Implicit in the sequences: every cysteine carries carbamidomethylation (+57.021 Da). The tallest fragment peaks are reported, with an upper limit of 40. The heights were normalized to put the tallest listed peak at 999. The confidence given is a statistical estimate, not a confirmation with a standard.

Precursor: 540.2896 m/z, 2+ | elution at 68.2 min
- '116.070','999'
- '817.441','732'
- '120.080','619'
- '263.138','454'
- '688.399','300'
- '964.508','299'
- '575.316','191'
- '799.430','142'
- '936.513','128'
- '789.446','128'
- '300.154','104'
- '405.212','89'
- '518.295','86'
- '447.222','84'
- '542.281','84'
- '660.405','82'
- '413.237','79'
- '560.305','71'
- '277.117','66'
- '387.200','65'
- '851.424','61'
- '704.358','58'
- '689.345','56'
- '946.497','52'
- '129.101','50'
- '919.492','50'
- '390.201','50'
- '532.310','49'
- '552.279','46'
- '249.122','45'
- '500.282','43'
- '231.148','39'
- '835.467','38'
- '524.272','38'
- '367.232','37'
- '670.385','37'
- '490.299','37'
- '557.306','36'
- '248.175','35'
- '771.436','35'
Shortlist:
#1 KFELGLEFP	confident
Modifications: none; Molecular formula: C53H78N10O14; Theoretical neutral mass: 1078.5699 Da; Precursor error: -4.9 ppm; Bonds covered: 6 of 8; From protein: Glutathione S-transferase class-mu 26 kDa isozyme (P08515); Location: 45-53; Taxon: Schistosoma japonicum; Neutral mass: 1078.565 Da
Labelled peaks:
- y1, 116.070
- imm. F, 120.080
- a2, 248.175
- int(FE-28), 249.122
- y2, 263.138
- int(FE), 277.117
- int(ELG), 300.154
- b3-18, 387.200
- int(FEL), 390.201
- b3, 405.212
- int(ELGL), 413.237
- int(FELG), 447.222
- a4, 490.299
- b4-18, 500.282
- b4, 518.295
- b5-18, 557.306
- b5, 575.316
- a6, 660.405
- b6-18, 670.385
- b6, 688.399
- a7, 789.446
- b7-18, 799.430
- b7, 817.441
- a8, 936.513
- b8-18, 946.497
- b8, 964.508

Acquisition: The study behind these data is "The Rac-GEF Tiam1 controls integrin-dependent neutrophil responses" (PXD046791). Sample species: Mus musculus. Conditions of this sample: material: neutrophils; treatment: fMLP; bait GST-Rac1-G15A; extract: GST-Rac1-G15A pull-down, high-pH reversed-phase fractions. Proteolytic enzyme: trypsin. Fragment spectra were generated by HCD and measured on Orbitrap Fusion Lumos.